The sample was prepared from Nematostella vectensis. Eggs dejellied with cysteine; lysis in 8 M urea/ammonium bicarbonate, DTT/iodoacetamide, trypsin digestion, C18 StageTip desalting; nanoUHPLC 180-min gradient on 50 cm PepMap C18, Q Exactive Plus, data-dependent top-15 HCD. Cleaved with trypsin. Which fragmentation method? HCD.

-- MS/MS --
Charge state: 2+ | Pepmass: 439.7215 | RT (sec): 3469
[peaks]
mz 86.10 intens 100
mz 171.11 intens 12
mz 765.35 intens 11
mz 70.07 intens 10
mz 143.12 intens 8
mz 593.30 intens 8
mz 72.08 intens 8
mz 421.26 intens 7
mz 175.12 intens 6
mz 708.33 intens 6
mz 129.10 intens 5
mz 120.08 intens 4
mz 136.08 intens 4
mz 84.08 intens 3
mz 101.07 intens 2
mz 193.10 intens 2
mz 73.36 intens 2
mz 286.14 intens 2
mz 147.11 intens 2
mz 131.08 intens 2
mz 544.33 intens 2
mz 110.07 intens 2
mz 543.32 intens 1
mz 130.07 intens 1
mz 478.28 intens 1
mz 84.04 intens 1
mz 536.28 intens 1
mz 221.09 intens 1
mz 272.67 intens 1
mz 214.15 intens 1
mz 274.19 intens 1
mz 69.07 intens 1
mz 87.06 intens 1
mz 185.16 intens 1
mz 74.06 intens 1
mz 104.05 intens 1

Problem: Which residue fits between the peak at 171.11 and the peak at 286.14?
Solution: Subtraction gives 115.03, which matches the residue mass of aspartate (D) (115.03).

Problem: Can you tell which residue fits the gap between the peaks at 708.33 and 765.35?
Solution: Gap: 57.02 | Match: glycine (G) | Residue mass: 57.02

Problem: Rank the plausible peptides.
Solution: LGDGDFVR
Match confidence: 99%

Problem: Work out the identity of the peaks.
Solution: 72.08 immonium V, 86.10 immonium L/I, 120.08 immonium F, 143.12 a2, 171.11 b2, 175.12 y1, 274.19 y2, 286.14 b3, 421.26 y3, 536.28 y4, 593.30 y5, 708.33 y6, 765.35 y7

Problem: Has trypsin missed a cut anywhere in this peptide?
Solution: No missed cleavages.

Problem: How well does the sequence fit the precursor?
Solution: Error -1.1 ppm vs. calculated m/z 439.7220.

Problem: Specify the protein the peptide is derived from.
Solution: phosphoenolpyruvate carboxykinase (GTP) (NEMVEDRAFT_v1g166171, A7S417), residues 181 to 188; it is shared, with other genes numbering 2.